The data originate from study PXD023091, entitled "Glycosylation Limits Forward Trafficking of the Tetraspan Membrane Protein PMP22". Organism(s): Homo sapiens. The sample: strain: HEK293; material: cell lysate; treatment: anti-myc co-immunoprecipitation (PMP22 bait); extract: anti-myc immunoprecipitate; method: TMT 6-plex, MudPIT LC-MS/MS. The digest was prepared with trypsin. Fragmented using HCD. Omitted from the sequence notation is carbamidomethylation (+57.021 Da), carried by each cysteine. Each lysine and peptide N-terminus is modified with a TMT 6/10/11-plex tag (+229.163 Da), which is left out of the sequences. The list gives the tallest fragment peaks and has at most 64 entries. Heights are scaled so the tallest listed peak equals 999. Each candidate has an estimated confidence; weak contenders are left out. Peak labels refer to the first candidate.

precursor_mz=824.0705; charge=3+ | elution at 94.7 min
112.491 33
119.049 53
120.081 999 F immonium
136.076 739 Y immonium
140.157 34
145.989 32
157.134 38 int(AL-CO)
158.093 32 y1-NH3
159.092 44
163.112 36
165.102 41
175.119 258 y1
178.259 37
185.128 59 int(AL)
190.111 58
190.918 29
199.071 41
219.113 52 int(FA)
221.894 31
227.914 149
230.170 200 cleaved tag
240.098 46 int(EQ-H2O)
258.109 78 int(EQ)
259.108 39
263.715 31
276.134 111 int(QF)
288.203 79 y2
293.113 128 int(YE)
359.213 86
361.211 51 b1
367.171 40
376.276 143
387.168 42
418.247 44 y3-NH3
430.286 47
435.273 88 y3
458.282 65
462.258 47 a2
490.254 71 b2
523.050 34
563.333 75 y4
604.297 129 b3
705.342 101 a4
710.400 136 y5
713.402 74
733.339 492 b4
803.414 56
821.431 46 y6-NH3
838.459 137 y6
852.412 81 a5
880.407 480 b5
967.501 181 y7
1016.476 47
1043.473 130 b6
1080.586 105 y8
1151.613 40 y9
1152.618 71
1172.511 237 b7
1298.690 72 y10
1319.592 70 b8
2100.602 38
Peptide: MENEFYEFALEQFQFIR
P(correct): 0.99
Modified residues: only the fixed ones; Monoisotopic mass: 2469.1878 Da; Precursor mass error: +0.8 ppm; Cleavages seen: 16 of 16; Protein's organism: Homo sapiens; Measured neutral mass: 2469.190 Da; Residues the ladder does not order: none